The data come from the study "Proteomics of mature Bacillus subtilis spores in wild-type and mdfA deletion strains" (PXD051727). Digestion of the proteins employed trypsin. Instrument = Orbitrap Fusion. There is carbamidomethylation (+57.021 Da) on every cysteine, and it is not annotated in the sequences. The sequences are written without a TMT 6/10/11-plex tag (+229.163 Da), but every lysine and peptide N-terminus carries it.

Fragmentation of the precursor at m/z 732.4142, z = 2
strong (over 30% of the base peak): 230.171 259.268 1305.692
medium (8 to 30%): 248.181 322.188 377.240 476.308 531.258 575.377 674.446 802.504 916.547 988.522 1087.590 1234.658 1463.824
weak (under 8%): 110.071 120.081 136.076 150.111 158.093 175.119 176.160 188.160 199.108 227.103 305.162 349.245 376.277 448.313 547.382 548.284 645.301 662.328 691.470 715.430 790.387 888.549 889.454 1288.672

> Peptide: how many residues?
Length: 10 residues.

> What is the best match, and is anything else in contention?
FVVVQNPEFR [secure, 99%]

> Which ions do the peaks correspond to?
230.171: tag ion; 1463.824: precursor; 575.377: b3; 476.308: b2; 377.240: b1; 322.188: y2; 1087.590: y9; 674.446: b4; 988.522: y8; 802.504: b5; 531.258: y4-17; 916.547: b6; 175.119: y1; 548.284: y4; 889.454: y7; 349.245: a1; 120.081: imm(F); 305.162: y2-17; 645.301: y5-17; 790.387: y6; 448.313: a2; 158.093: y1-17; 662.328: y5; 547.382: a3; 888.549: a6

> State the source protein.
Putative NAD(P)H nitroreductase YfkO (yfkO, O34475), residues 53 to 62.